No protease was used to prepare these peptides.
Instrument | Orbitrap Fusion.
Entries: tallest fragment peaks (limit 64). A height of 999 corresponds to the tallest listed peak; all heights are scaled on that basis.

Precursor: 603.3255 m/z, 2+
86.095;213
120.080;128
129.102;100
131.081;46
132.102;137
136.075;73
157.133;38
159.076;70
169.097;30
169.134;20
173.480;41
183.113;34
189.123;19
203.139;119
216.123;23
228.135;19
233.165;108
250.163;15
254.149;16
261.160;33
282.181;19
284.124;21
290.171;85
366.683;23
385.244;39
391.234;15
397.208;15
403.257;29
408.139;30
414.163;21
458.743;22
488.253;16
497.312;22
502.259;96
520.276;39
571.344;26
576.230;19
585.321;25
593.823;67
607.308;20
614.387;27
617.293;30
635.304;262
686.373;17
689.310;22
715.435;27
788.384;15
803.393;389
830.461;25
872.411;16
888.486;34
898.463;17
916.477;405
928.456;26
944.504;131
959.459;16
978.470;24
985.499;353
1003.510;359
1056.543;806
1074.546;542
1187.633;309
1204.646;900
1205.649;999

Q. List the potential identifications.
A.
1) KVYEDPALSAI, very high, 99%

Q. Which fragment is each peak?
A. {"1205.649": "precursor", "1056.543": "b10-H2O", "1074.546": "b10", "916.477": "b8", "803.393": "b7", "1003.510": "b9", "985.499": "b9-H2O", "635.304": "b5", "86.095": "Imm-L/I", "132.102": "y1", "203.139": "y2", "502.259": "b9 2+", "290.171": "y3", "136.075": "Imm-Y", "159.076": "internal-SA", "131.081": "internal-SA-CO", "385.244": "y4-H2O", "520.276": "b4", "888.486": "a8", "617.293": "b5-H2O", "408.139": "internal-YED", "169.097": "internal-PA", "403.257": "y4", "571.344": "y6", "978.470": "y9", "366.683": "b6 2+", "458.743": "b8 2+", "284.124": "internal-DPA", "607.308": "a5", "282.181": "internal-PAL", "898.463": "b8-H2O", "686.373": "y7", "391.234": "b3", "397.208": "internal-DPAL"}

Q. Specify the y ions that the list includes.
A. y1, y2, y3, y4, y6, y7 and y9.

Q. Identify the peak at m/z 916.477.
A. The peak at m/z 916.477 is b8: the first 8 residues (KVYEDPAL), charge 1+.

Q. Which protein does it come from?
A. Exocyst complex component 7 (EXOC7, Q9UPT5), residues 565 to 575.

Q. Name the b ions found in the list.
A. b3, b4, b5, b6, b7, b8, b9 and b10.